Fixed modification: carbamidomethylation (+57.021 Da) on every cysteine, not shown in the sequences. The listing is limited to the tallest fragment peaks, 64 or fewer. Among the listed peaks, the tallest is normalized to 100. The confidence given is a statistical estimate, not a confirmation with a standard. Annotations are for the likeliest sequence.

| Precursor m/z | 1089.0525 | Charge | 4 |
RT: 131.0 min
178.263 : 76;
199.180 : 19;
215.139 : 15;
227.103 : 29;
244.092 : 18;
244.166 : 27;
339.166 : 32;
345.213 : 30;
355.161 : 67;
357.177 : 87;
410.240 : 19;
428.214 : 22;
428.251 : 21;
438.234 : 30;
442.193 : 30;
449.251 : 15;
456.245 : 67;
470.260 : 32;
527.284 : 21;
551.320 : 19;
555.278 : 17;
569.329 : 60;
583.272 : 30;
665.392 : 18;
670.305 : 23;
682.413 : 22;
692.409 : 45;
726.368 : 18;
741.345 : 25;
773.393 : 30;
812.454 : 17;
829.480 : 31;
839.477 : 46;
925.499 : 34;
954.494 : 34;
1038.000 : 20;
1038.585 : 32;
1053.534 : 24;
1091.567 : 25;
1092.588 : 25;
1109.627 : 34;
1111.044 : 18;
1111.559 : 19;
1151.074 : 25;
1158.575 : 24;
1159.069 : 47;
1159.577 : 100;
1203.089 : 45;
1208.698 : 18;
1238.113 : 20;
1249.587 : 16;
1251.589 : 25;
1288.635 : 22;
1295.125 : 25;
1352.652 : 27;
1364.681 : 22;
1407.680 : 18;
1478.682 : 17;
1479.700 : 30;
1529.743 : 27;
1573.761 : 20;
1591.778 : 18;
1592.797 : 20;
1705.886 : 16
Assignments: 215.14 is a2; 227.10 is internal PE; 244.09 is internal DQ; 244.17 is y2; 339.17 is b3-H2O; 345.21 is y3; 355.16 is internal PEQ; 357.18 is b3; 428.21 is internal DQLA; 428.25 is a4; 438.23 is b4-H2O; 442.19 is internal SPEQ; 449.25 is internal PHLT; 456.25 is b4; 470.26 is internal IIDQ; 551.32 is b5-H2O; 569.33 is b5; 583.27 is internal PEQID; 665.39 is b6-NH3; 682.41 is b6; 692.41 is y6; 773.39 is y20^3; 839.48 is y7; 925.50 is b8; 954.49 is y8; 1038.59 is b9; 1053.53 is y18^2; 1091.57 is y9; 1092.59 is b10-NH3; 1109.63 is b10; 1111.04 is y19^2; 1151.07 is y20-NH3^2; 1159.58 is y20^2; 1203.09 is y21^2; 1208.70 is b11; 1251.59 is y10; 1352.65 is y24^2; 1364.68 is y11; 1407.68 is y25-H2O^2; 1479.70 is y12; 1529.74 is y27^2; 1592.80 is y13; 1705.89 is y14
Call: ELNVIIDQLAVSPEQIDASPDSLEALIDLCHDFPHLTPK (confidence 99%)
Molecular formula: C193H306N48O64S | Calculated monoisotopic mass: 4352.1886 Da | Error: -1.8 ppm | Cleavages seen: 25 of 38 | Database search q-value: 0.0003 | Protein: Condensin complex subunit 1 (YCS4, Q06156) | Location: 30-68 | Species: Saccharomyces cerevisiae | Observed mass: 4352.181 Da | Residues whose order the peaks leave open: E1-N3, D7-Q8, P13-Q15, I16-A18, S22-A25, P34-L36, P38-K39

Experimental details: The sample was sourced from Saccharomyces cerevisiae. Purified proteins crosslinked with BS3 (or EDC/NHS), resolved by SDS-PAGE, bands reduced, alkylated, digested with GluC plus trypsin or trypsin only; EASY-Spray 50 cm C18 nanoLC, Orbitrap Fusion Lumos, high/high MS and MS2 in Orbitrap. Recorded for this sample: material: recombinant full-length Sgo1 with condensin holo-complex; treatment: BS3 crosslinking; extract: gel band, GluC then trypsin digest. Enzyme used for proteolysis: trypsin. Data were collected on Orbitrap Fusion Lumos.